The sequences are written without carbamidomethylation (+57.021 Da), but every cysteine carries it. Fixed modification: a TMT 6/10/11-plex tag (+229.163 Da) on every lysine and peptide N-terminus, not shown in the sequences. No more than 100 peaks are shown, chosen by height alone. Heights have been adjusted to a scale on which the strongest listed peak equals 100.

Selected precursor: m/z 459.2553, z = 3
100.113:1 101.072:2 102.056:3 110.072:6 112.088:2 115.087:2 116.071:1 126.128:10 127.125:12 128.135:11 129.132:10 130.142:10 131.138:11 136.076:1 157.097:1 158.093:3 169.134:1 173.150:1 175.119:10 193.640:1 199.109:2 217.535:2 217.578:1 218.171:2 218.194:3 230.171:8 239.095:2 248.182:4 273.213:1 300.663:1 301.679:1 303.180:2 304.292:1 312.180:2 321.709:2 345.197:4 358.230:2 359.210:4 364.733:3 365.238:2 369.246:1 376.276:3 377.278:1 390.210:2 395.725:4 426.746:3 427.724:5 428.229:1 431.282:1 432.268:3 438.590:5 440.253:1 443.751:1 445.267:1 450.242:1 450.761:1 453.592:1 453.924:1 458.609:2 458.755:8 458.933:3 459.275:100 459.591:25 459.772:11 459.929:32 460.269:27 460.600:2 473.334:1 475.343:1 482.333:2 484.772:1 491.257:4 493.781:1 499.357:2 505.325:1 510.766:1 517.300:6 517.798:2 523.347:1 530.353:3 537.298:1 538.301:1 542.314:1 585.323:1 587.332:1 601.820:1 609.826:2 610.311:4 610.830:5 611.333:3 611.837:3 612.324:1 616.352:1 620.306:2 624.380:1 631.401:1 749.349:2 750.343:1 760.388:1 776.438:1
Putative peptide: RLQEETSQR
Certainty: firm, 99%
Alternative assignments: none in contention
Modified residues: only the fixed ones
Molecular formula: C53[13C]4H99N18[15N]O20
Theoretical neutral mass: 1374.7418 Da
Mass error: +1.6 ppm
From protein: Pleckstrin homology-like domain, family B, member 2 (Phldb2, D4A779)
Protein positions: 1137-1145
Protein's organism: Rattus norvegicus
Order taken from the database: none
Marked peaks: 101.072 is imm. Q; 102.056 is imm. E; 112.088 is imm. R-17; 126.128 is reporter ion; 127.125 is reporter ion; 128.135 is reporter ion; 129.132 is reporter ion; 130.142 is reporter ion; 131.138 is reporter ion; 158.093 is y1-17; 175.119 is y1; 193.640 is b1(2+); 230.171 is cleaved tag; 303.180 is y2; 390.210 is y3; 482.333 is b2-17; 484.772 is b6-18(2+); 491.257 is y4; 493.781 is b6(2+); 499.357 is b2; 537.298 is b7(2+); 620.306 is y5; 749.349 is y6

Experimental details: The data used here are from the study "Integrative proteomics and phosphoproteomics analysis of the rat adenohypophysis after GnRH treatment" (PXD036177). Sample organism: Rattus norvegicus. Conditions of this sample: material: adenohypophysis; multiplexed conditions: negative control and GnRH (gonadorelin) treated. Digestion protease: trypsin. Instrument: Q Exactive HF; fragmentation: HCD.